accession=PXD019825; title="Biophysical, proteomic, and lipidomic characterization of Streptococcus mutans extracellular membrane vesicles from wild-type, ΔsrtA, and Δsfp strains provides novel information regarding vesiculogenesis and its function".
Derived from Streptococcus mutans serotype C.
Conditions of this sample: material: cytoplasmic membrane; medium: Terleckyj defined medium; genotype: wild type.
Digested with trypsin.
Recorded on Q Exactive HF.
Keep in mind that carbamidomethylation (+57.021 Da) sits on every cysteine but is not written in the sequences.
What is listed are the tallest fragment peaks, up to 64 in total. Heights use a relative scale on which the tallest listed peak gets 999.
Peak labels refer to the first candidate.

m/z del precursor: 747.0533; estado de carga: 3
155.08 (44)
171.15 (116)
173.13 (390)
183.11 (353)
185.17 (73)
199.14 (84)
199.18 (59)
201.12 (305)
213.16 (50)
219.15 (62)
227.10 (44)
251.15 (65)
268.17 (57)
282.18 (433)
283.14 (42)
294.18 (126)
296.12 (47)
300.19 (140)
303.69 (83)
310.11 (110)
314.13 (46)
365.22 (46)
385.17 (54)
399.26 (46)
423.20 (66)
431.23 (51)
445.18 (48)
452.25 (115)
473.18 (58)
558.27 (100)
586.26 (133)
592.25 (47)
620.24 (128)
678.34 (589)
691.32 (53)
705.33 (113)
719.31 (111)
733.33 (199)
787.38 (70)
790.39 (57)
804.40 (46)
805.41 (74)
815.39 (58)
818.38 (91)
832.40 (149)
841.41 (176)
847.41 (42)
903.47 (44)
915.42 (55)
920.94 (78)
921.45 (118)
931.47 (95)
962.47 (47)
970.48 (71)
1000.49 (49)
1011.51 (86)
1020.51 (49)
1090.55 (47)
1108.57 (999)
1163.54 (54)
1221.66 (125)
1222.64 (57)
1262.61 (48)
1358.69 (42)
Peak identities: 294.18 y2 +FK; 365.22 y3 +A; 183.11 y3++; 452.25 y4 +S; 678.34 y6 +PE; 841.41 y7 +Y; 1011.51 y9 +GL; 1108.57 y10 +P; 1221.66 y11 +L; 1358.69 y12 +H; 847.41 y15++ +YGD; 920.94 y16++ +F; 970.48 y17++ +V; 201.12 b2 +VT; 300.19 b3 +V; 399.26 b4 +V; 1090.55 y10-H2O; 282.18 b3-H2O; 1000.49 b9-H2O; 173.13 a2; 155.08 internal-PG; 171.15 internal-VV-CO; 199.14 internal-VV; 227.10 internal-PE; 251.15 internal-HL; 268.17 internal-LPG; 296.12 internal-PES-H2O; 310.11 internal-GDH; 314.13 internal-PES; 385.17 internal-PESA; 423.20 internal-GDHL; 431.23 internal-PGLY; 473.18 internal-YGDH; 921.45 y16++ isotope
Top hit: VTVVFYGDHLPGLYPESAFK (0.99)
Mods: none
Formula: C108H155N23O29
Monoisotopic mass: 2238.1361 Da
Precursor mass error: +0.9 ppm
Intensity explained: 69%
Bonds covered: 13 of 19
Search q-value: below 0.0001
Precursor neutral mass: 2238.138 Da
Order taken from the database: V1-T2, Y6-D8, G12-L13, P15-E16, F19-K20